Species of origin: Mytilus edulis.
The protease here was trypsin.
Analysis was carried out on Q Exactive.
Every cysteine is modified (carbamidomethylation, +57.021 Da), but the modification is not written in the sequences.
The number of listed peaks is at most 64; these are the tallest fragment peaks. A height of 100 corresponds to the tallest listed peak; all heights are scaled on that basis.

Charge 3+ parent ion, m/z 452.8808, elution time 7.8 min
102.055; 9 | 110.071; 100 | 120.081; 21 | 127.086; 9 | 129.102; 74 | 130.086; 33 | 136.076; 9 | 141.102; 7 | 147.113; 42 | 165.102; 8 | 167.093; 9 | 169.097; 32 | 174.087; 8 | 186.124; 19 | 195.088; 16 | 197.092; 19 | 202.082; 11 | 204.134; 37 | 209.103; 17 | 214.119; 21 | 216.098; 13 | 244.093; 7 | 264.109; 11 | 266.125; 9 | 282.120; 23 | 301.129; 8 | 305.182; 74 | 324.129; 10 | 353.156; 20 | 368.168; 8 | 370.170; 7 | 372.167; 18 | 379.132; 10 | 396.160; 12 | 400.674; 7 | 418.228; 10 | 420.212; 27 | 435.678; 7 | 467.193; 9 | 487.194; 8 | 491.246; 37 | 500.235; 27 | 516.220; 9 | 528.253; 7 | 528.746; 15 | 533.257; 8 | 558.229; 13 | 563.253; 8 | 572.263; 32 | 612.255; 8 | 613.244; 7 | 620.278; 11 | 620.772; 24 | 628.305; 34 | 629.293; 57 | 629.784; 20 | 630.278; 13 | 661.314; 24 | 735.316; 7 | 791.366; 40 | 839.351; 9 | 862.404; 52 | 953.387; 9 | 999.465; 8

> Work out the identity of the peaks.
147.113 = y1 | 204.134 = y2 | 305.182 = y3 | 420.212 = y4 | 491.246 = y5 | 628.305 = y6 | 791.366 = y7 | 862.404 = y8 | 999.465 = y9 | 500.235 = y9(2+) | 528.746 = y10(2+) | 572.263 = y11(2+) | 214.119 = b2 | 129.102 = y1-H2O | 130.086 = y1-NH3 | 563.253 = y11-H2O(2+) | 620.278 = y12-H2O(2+) | 620.772 = y12-NH3(2+) | 197.092 = b2-NH3 | 186.124 = a2 | 167.093 = int GH-CO | 174.087 = int NS-CO | 195.088 = int GH | 202.082 = int NS | 209.103 = int HA | 264.109 = int SGH-H2O | 266.125 = int GHA | 282.120 = int SGH | 301.129 = int YH | 324.129 = int HAD | 353.156 = int SGHA | 372.167 = int HAY | 396.160 = int NSGH | 487.194 = int YHAD | 110.071 = H immonium | 136.076 = Y immonium

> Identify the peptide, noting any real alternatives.
VNSGHAYHADTGK
Reliability: firm

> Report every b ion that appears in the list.
b2.

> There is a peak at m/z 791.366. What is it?
m/z 791.366: y7, the last 7 residues (YHADTGK), charge 1+.

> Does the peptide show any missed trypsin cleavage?
None present.